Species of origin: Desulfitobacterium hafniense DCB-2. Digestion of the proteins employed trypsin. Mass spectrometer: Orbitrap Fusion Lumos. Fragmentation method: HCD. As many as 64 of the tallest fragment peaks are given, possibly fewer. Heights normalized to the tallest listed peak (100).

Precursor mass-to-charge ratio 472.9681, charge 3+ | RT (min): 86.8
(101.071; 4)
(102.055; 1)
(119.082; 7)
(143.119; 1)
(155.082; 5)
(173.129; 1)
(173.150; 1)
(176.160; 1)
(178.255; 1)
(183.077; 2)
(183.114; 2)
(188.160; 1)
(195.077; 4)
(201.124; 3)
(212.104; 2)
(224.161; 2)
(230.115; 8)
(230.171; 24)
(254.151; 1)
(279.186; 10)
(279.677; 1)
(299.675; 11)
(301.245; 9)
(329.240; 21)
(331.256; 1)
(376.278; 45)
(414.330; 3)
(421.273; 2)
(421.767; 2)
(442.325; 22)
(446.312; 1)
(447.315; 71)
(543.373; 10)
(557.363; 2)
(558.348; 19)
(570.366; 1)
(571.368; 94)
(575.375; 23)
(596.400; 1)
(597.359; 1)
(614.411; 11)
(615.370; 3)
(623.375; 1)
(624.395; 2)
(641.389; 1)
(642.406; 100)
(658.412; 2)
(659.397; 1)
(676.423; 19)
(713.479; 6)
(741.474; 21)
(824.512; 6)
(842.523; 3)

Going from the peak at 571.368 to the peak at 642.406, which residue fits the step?
The spacing comes out at 71.038. That corresponds to alanine (A), residue mass 71.037.

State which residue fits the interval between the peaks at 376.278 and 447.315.
With a residue mass of 71.037, alanine (A) matches the gap of 71.037.

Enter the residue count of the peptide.
It contains 9 residues.

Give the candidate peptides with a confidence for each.
(+229.16)-VLEAVTQAK(+229.16) - confident

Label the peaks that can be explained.
immonium Q at 101.071; immonium E at 102.055; int VT-28 at 173.129; int VT-18 at 183.114; int VT at 201.124; int TQ-18 at 212.104; y2(2+) at 224.161; int TQ at 230.115; whole tag at 230.171; y3-17(2+) at 279.677; a1 at 301.245; b1 at 329.240; y1 at 376.278; a2 at 414.330; b2 at 442.325; y2 at 447.315; a3 at 543.373; y3-18 at 557.363; y3-17 at 558.348; b3 at 571.368; y3 at 575.375; a4 at 614.411; b4-18 at 624.395; b4 at 642.406; y4-18 at 658.412; y4-17 at 659.397; y4 at 676.423; a5 at 713.479; b5 at 741.474; b6-18 at 824.512; b6 at 842.523

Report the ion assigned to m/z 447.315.
The peak at m/z 447.315 comes from y2, that is, the last 2 residues (AK), charge 1+.

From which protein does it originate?
Proton-translocating NADH-quinone oxidoreductase, chain M (Dhaf_3742, B8FRJ8), residues 506 to 514.

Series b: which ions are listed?
b1, b2, b3, b4, b5 and b6.

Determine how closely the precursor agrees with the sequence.
Expected m/z 472.9657; deviation +5.0 ppm.